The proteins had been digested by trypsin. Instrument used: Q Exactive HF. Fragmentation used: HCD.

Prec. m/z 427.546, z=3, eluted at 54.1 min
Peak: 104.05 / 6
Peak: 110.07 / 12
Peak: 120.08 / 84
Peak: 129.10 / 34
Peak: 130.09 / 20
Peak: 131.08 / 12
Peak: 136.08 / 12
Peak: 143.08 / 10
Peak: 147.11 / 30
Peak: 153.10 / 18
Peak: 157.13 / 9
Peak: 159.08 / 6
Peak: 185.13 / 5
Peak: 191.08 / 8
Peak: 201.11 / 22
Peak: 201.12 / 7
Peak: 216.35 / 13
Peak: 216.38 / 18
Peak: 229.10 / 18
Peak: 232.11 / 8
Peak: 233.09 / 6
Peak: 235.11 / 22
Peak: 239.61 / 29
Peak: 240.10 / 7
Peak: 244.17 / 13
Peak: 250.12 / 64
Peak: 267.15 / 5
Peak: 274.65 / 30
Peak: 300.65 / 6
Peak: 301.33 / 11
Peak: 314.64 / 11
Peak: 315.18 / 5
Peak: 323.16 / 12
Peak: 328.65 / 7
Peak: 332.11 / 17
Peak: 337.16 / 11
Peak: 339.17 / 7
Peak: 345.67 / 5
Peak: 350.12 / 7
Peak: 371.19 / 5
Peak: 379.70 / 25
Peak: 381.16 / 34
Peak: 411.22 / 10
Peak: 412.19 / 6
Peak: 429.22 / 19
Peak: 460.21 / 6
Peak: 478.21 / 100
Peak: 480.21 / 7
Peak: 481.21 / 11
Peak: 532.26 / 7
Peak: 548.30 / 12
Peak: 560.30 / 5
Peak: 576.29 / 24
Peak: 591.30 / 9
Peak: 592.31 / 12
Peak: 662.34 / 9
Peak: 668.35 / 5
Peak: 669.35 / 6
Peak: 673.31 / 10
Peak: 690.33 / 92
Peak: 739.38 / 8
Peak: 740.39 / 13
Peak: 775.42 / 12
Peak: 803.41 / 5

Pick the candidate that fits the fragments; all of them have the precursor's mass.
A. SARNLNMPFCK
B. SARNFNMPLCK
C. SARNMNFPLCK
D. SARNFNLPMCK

SARNFNLPMCK, labeled D.

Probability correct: 0.99
Identified fragments:
104.05,immonium M
120.08,immonium F
129.10,y(1)-18
130.09,y(1)-17
131.08,a(2)
147.11,y(1)
159.08,b(2)
191.08,y(3)^2+
201.11,internal PM-28
229.10,internal PM
232.11,y(2)-18
233.09,y(2)-17
239.61,y(4)^2+
250.12,y(2)
315.18,b(3)
332.11,internal PMC
337.16,b(6)-17^2+
345.67,b(6)^2+
381.16,y(3)
412.19,b(4)-17
429.22,b(4)
460.21,y(4)-18
478.21,y(4)
532.26,internal RNFN
548.30,a(5)
576.29,b(5)
591.30,y(5)
662.34,a(6)
673.31,b(6)-17
690.33,b(6)
775.42,a(7)
803.41,b(7)